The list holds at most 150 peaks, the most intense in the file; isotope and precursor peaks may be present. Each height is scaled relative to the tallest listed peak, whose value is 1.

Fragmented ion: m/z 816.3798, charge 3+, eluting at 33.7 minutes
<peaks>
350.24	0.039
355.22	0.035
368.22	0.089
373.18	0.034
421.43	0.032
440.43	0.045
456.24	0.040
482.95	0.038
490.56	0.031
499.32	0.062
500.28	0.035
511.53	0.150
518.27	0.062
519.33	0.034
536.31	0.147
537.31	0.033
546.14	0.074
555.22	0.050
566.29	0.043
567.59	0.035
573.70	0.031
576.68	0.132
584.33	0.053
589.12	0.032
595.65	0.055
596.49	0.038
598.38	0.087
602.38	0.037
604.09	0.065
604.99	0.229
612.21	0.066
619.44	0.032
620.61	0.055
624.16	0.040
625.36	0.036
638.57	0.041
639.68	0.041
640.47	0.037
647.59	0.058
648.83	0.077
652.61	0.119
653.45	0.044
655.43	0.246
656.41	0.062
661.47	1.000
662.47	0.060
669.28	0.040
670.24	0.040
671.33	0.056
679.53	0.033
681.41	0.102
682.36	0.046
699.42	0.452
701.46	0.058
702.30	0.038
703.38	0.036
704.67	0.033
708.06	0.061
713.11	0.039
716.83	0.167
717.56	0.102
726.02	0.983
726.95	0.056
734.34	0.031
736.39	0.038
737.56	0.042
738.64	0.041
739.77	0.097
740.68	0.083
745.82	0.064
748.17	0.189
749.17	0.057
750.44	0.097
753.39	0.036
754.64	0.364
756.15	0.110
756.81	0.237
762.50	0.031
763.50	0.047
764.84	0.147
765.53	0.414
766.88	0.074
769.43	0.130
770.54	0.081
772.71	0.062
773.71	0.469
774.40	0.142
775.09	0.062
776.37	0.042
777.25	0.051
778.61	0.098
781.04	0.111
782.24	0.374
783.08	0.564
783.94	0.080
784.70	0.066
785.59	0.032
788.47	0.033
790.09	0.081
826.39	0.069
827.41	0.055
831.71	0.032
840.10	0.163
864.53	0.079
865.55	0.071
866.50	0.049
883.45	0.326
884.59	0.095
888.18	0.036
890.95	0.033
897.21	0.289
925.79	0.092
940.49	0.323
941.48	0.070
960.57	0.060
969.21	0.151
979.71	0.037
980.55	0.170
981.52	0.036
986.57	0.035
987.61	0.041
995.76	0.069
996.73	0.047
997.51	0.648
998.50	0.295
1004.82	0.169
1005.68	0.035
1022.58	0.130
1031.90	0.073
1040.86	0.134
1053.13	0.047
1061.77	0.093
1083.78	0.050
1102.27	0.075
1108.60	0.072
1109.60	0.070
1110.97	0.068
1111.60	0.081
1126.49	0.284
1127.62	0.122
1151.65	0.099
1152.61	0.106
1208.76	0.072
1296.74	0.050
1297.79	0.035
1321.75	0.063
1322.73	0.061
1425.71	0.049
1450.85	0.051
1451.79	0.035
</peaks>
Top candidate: NPRPPSSQSAEGLEGGGGNGSANVHA [99%]
Calculated monoisotopic mass: 2446.1221 Da
Precursor mass error: -1.9 ppm
Share of listed intensity explained: 51%
Backbone bonds with an ion: 18 of 25
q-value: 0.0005
From protein: Polycystin-2 (Pkd2, O35245)
Taxon: Mus musculus
Neutral mass: 2446.118 Da
What each peak is: 598.38 is y6, 655.43 is y7 +G, 769.43 is y8 +N, 826.39 is y9 +G, 883.45 is y10 +G, 940.49 is y11 +G, 997.51 is y12 +G, 1126.49 is y13 +E, 1296.74 is y15 +GL, 648.83 is y15++, 1425.71 is y16 +E, 1040.86 is y23++, 778.61 is y25+++ +PR, 368.22 is b3 +NPR, 736.39 is b7, 864.53 is b8 +Q, 1022.58 is b10 +SA, 1151.65 is b11 +E, 576.68 is b11++, 604.99 is b12++ +G, 1321.75 is b13 +L, 661.47 is b13++, 726.02 is b14++ +E, 754.64 is b15++ +G, 783.08 is b16++ +G, 840.10 is b18++ +GG, 897.21 is b19++ +N, 925.79 is b20++ +G, 969.21 is b21++ +S, 1004.82 is b22++ +A, 1061.77 is b23++ +N, 980.55 is y12-NH3, 350.24 is b3-H2O, 652.61 is b13-H2O++, 656.41 is y7 iso1, 770.54 is y8 iso1, 884.59 is y10 iso1, 941.48 is y11 iso1, 981.52 is y12-NH3 iso1, 998.50 is y12 iso1, 1127.62 is y13 iso1, 1297.79 is y15 iso1, 1322.73 is b13 iso1

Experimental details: The study covers Mus musculus and Rattus norvegicus. Digestion was done with trypsin. Fragmentation = CID. Fragment tolerance: 0.5 m/z.